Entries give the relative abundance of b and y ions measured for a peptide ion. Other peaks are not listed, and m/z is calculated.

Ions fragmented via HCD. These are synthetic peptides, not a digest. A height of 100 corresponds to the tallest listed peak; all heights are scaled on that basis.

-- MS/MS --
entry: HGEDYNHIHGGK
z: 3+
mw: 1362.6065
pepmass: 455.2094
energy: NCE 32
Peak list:
picco 147.113: 32 "y1"
picco 195.088: 85 "b2"
picco 199.611: 3 "y4++"
picco 204.134: 26 "y2"
picco 256.153: 2 "y5++"
picco 261.156: 85 "y3"
picco 324.130: 18 "b3"
picco 324.682: 20 "y6++"
picco 381.704: 5 "y7++"
picco 398.215: 100 "y4"
picco 427.165: 48 "b7++"
picco 439.157: 82 "b4"
picco 463.236: 9 "y8++"
picco 483.707: 7 "b8++"
picco 511.299: 44 "y5"
picco 520.749: 8 "y9++"
picco 552.236: 7 "b9++"
picco 580.747: 8 "b10++"
picco 585.270: 2 "y10++"
picco 602.221: 30 "b5"
picco 609.258: 7 "b11++"
picco 613.781: 19 "y11++"
picco 648.358: 23 "y6"
picco 716.263: 90 "b6"
picco 762.401: 10 "y7"
picco 853.322: 24 "b7"
picco 925.464: 2 "y8"
picco 966.406: 17 "b8"
picco 1040.491: 4 "y9"

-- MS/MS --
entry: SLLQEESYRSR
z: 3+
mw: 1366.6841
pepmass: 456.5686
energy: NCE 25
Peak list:
picco 201.123: 14 "b2"
picco 314.207: 2 "b3"
picco 334.677: 1 "y5++"
picco 399.199: 3 "y6++"
picco 463.720: 12 "y7++"
picco 527.749: 36 "y8++"
picco 584.291: 100 "y9++"
picco 640.833: 2 "y10++"

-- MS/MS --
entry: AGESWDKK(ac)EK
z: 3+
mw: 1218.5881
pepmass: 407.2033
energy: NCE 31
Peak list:
picco 129.066: 26 "b2"
picco 147.113: 24 "y1"
picco 276.155: 10 "y2"
picco 287.682: 6 "y4++"
picco 345.195: 8 "y5++"
picco 438.235: 32 "y6++"
picco 446.261: 48 "y3"
picco 481.751: 100 "y7++"
picco 546.272: 15 "y8++"
picco 574.356: 48 "y4"
picco 574.783: 78 "y9++"
picco 689.383: 86 "y5"
picco 875.462: 31 "y6"
picco 962.494: 42 "y7"

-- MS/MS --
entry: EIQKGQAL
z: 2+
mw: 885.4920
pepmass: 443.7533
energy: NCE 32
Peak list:
picco 132.102: 100 "y1"
picco 203.139: 44 "y2"
picco 243.134: 12 "b2"
picco 331.198: 3 "y3"
picco 371.193: 10 "b3"
picco 378.206: 4 "b7++"
picco 388.219: 4 "y4"
picco 499.287: 17 "b4"
picco 516.314: 44 "y5"
picco 644.373: 41 "y6"
picco 684.367: 8 "b6"
picco 755.405: 8 "b7"
picco 757.457: 3 "y7"

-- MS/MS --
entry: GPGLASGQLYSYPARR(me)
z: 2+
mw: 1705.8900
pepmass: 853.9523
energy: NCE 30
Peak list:
picco 155.081: 9 "b2"
picco 189.135: 68 "y1"
picco 212.103: 41 "b3"
picco 325.187: 35 "b4"
picco 396.224: 42 "b5"
picco 483.256: 10 "b6"
picco 513.326: 31 "y4"
picco 612.828: 16 "y10++"
picco 656.344: 16 "y11++"
picco 668.336: 9 "b8"
picco 691.862: 14 "y12++"
picco 748.404: 27 "y13++"
picco 763.421: 17 "y6"
picco 776.915: 100 "y14++"
picco 781.420: 10 "b9"
picco 825.442: 32 "y15++"
picco 926.484: 28 "y7"
picco 944.484: 14 "b10"
picco 1039.568: 14 "y8"
picco 1194.579: 28 "b12"
picco 1224.648: 16 "y10"
picco 1311.680: 16 "y11"
picco 1518.770: 29 "b15"

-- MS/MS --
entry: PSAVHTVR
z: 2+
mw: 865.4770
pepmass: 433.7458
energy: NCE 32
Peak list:
picco 175.119: 31 "y1"
picco 185.092: 14 "b2"
picco 256.129: 20 "b3"
picco 256.651: 13 "y4++"
picco 274.187: 4 "y2"
picco 306.185: 6 "y5++"
picco 341.703: 5 "y6++"
picco 375.235: 24 "y3"
picco 385.219: 16 "y7++"
picco 512.294: 62 "y4"
picco 611.362: 27 "y5"
picco 682.399: 40 "y6"
picco 769.432: 100 "y7"

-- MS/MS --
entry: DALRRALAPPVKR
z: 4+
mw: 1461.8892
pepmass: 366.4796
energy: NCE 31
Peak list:
picco 175.119: 10 "y1"
picco 250.171: 1 "y4++"
picco 298.698: 3 "y5++"
picco 303.214: 18 "y2"
picco 342.201: 2 "b6++"
picco 398.743: 13 "b7++"
picco 402.282: 14 "y3"
picco 434.262: 100 "b8++"
picco 482.788: 4 "b9++"
picco 499.335: 16 "y4"
picco 596.388: 2 "y5"

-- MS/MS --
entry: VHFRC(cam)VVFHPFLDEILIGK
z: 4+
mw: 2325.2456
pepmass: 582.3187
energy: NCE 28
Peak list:
picco 147.113: 11 "y1"
picco 204.134: 44 "y2"
picco 237.135: 36 "b2"
picco 317.218: 22 "y3"
picco 400.205: 6 "b6++"
picco 430.302: 17 "y4"
picco 449.739: 11 "b7++"
picco 476.245: 17 "b11+++"
picco 523.274: 14 "b8++"
picco 543.386: 8 "y5"
picco 552.282: 8 "b13+++"
picco 572.834: 100 "y10++"
picco 591.803: 39 "b9++"
picco 595.296: 8 "b14+++"
picco 648.357: 6 "y16+++"
picco 672.429: 11 "y6"
picco 697.380: 72 "y17+++"
picco 713.864: 6 "b11++"
picco 743.066: 25 "y18+++"
picco 764.432: 6 "y13++"
picco 787.456: 25 "y7"
picco 799.403: 3 "b6"
picco 827.919: 8 "b13++"
picco 892.440: 53 "b14++"
picco 898.472: 8 "b7"
picco 900.540: 42 "y8"
picco 948.983: 33 "b15++"
picco 1005.525: 11 "b16++"
picco 1045.540: 33 "b8"
picco 1047.609: 14 "y9"
picco 1144.661: 14 "y10"
picco 1182.599: 3 "b9"

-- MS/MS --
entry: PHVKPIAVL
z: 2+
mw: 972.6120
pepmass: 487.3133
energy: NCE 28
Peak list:
picco 132.102: 23 "y1"
picco 231.170: 35 "y2"
picco 235.119: 82 "b2"
picco 280.171: 1 "b5++"
picco 302.207: 2 "y3"
picco 334.187: 21 "b3"
picco 336.713: 8 "b6++"
picco 372.232: 57 "b7++"
picco 421.766: 100 "b8++"
picco 438.787: 47 "y8++"
picco 462.282: 17 "b4"
picco 512.344: 15 "y5"
picco 559.335: 2 "b5"
picco 640.439: 15 "y6"
picco 672.419: 22 "b6"
picco 739.508: 35 "y7"
picco 743.456: 84 "b7"
picco 842.525: 28 "b8"
picco 876.567: 9 "y8"

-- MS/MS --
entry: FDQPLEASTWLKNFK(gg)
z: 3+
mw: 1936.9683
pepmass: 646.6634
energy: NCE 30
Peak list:
picco 261.156: 46 "y1"
picco 263.103: 55 "b2"
picco 382.227: 2 "y5++"
picco 391.161: 46 "b3"
picco 408.224: 26 "y2"
picco 475.266: 7 "y6++"
picco 522.267: 25 "y3"
picco 525.790: 4 "y7++"
picco 569.306: 5 "y8++"
picco 601.298: 6 "b5"
picco 604.825: 6 "y9++"
picco 650.362: 55 "y4"
picco 669.346: 12 "y10++"
picco 725.888: 6 "y11++"
picco 730.341: 9 "b6"
picco 763.446: 51 "y5"
picco 774.414: 100 "y12++"
picco 838.444: 6 "y13++"
picco 888.410: 3 "b8"
picco 895.957: 3 "y14++"
picco 949.525: 29 "y6"
picco 989.457: 2 "b9"
picco 1050.573: 14 "y7"
picco 1137.605: 15 "y8"
picco 1208.642: 13 "y9"
picco 1337.685: 8 "y10"
picco 1450.769: 2 "y11"

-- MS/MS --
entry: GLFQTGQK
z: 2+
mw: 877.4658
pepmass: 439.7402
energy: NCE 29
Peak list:
picco 147.113: 8 "y1"
picco 171.113: 24 "b2"
picco 275.171: 4 "y2"
picco 318.181: 4 "b3"
picco 332.193: 17 "y3"
picco 354.687: 21 "y6++"
picco 411.229: 1 "y7++"
picco 433.241: 57 "y4"
picco 561.299: 31 "y5"
picco 708.367: 100 "y6"